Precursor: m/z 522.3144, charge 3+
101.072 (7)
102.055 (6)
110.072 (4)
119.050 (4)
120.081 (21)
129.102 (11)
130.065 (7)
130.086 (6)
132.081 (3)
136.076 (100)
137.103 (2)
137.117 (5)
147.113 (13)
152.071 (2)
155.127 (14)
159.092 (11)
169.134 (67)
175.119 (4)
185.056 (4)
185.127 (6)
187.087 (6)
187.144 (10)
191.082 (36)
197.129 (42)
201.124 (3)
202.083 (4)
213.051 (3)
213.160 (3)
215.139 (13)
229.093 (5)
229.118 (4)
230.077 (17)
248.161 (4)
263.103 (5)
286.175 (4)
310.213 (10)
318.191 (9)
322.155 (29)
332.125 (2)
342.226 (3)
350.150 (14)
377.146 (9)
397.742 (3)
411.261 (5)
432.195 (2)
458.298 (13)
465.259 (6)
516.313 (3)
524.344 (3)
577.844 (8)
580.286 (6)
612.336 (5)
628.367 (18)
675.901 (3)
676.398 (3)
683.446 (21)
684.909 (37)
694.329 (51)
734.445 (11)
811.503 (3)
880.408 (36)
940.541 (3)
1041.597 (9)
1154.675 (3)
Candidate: PVLTLTEQPKPLTK - 99%
Modifications: none
Calculated mass: 1563.9236 Da
Precursor mass error: -1.4 ppm
Share of listed intensity explained: 40%
Species: Homo sapiens
Measured neutral mass: 1563.921 Da
Peak labels:
101.07,Q immonium
102.06,E immonium
129.10,y1-H2O
130.09,y1-NH3
147.11,y1
169.13,a2
197.13,b2
248.16,y2
310.21,b3
342.23,y6²⁺
397.74,y7-NH3²⁺
411.26,b4
458.30,y4
516.31,prec-H2O³⁺
524.34,b5
577.84,y10²⁺
628.37,y11²⁺
675.90,y12-H2O²⁺
676.40,y12-NH3²⁺
683.45,y6
684.91,y12²⁺
734.45,y13²⁺
811.50,y7
940.54,y8
1041.60,y9
1154.68,y10

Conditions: Taxon: Homo sapiens. The sample: material: cells; strain: 143B.TK- and its rho0 derivative (mixed); method: SILAC labelling, Q Exactive; silac mix: rho0 cells versus parental 143B.TK- cells. The proteins underwent trypsin digestion. Fragmentation type: HCD.